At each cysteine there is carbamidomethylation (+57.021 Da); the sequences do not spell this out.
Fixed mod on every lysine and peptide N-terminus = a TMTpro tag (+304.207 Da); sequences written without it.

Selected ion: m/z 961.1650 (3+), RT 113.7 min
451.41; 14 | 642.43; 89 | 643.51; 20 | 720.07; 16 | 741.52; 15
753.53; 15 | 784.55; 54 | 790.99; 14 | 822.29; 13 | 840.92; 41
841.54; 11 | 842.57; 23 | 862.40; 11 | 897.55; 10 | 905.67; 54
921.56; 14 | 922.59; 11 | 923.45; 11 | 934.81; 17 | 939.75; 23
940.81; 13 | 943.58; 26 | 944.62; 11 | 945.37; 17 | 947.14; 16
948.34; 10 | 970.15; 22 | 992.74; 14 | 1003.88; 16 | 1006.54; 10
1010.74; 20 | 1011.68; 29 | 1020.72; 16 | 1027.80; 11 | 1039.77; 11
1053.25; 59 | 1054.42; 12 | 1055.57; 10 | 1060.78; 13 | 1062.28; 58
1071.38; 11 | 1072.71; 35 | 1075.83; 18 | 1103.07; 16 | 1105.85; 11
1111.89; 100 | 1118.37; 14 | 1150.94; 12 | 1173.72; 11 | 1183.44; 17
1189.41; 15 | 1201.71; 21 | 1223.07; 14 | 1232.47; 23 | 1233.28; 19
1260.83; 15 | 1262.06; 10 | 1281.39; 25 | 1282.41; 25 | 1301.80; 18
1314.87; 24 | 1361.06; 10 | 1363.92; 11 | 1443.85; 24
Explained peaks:
1111.89 b16-H2O++
642.43 y5
1062.28 b15-H2O++
784.55 b10++
905.67 b12++
840.92 b11++
1072.71 y9
1011.68 b14-H2O++
943.58 y8
1281.39 b19-H2O++
1314.87 y11
1443.85 y12
842.57 y7
939.75 b5
970.15 b13++
1201.71 y10
643.51 y5 13C
1010.74 b6
1301.80 b8
1020.72 b14++
720.07 b9++
753.53 b4
741.52 y6
790.99 y13++
940.81 b5 13C
1173.72 b7
944.62 y8 13C
1071.38 b15++
Top candidate: LYTAWAYQHELEETTVPEIQR, probability 0.99
Modified residues: only the fixed ones; Formula: C125[13C]7H198N30[15N]2O40; Calculated mass: 2880.4619 Da; Intensity explained: 60%; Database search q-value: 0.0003; From protein: Pre-mRNA-splicing factor ATP-dependent RNA helicase DHX16 (DHX16, O60231); Protein's organism: Homo sapiens; Observed mass: 2880.473 Da; Residues the ladder does not order: L1-A4, P17-R21

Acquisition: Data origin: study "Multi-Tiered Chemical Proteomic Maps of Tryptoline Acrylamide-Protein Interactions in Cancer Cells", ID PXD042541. Source species: Homo sapiens. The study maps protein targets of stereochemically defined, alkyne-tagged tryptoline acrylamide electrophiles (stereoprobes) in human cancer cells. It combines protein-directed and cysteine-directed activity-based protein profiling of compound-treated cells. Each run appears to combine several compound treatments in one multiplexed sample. Sample details: strain: Ramos; material: cells. Peptides were generated by digestion with trypsin. Frag. method: CID. Fragments were measured at unit resolution, so match them within 0.5 m/z.